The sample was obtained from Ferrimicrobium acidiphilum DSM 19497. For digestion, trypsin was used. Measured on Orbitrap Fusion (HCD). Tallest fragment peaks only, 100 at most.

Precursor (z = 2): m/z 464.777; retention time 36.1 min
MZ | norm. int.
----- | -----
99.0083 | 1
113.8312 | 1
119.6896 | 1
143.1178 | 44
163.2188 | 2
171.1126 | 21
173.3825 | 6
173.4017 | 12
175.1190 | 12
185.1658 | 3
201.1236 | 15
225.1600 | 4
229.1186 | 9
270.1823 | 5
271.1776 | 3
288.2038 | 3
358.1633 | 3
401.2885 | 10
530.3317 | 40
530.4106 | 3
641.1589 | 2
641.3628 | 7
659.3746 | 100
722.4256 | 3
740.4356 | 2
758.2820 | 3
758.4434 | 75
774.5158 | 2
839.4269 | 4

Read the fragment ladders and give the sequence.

The precursor at m/z 464.777, charge 2+, has a neutral mass of 927.539 Da.

The y ladder begins at 19.018 (water plus a proton) and is read from the C-terminus:
y1 175.1190: +156.1012 = R
y2 288.2038: +113.0848 = L/I
y3 401.2885: +113.0847 = L/I
y4 530.3317: +129.0432 = E
y5 659.3746: +129.0429 = E
y6 758.4434: +99.0688 = V
Difference between MH+ and the last y ion: 170.10 = perhaps A + V, or G + L/I (order unknown)

b series, reading in from the N-terminus, initial value a proton (1.007):
b2 171.1126: +170.1053 = perhaps A + V, or G + L/I (order unknown)
b3 270.1823: +99.0697 = V

What the steps support is [gap 170.1053]VEELLR; they leave the rest open. Read L as L or I.

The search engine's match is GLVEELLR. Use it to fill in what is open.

GL weighs 170.106, for the gap of 170.1053.
The peptide's calculated mass is 927.539 Da.

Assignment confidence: very high
Assigned peaks:
a2: 143.1178
b2: 171.1126
y1: 175.1190
internal VE-CO: 201.1236
internal VE: 229.1186
b3: 270.1823
y2-NH3: 271.1776
y2: 288.2038
internal VEE: 358.1633
y3: 401.2885
y4: 530.3317
y5: 659.3746
y6-H2O: 740.4356
y6: 758.4434